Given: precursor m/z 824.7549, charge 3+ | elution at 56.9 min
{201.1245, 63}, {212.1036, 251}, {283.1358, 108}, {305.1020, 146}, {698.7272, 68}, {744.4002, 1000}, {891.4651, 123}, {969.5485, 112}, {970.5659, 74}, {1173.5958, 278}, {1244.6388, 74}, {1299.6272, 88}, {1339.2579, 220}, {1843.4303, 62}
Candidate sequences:
#1 LENELSTIQAEAPNAFPSGASVAR: 0.60
#2 anything else: 0.40
Precursor neutral mass: 2471.243 Da
Fragment matches: 201.1245 = LS internal, 212.1036 = PN internal, 744.4002 = y_8, 891.4651 = y_9, 1173.5958 = y_12, 1244.6388 = y_13, 1299.6272 = b_12

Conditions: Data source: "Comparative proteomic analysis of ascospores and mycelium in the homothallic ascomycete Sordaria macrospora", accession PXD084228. The biological source of the sample is Sordaria macrospora. Recorded for this sample: genotype: wild type; medium: SWG medium. The protein sample was treated with trypsin for digestion. Fragmentation was carried out by HCD, with Q Exactive HF as the instrument.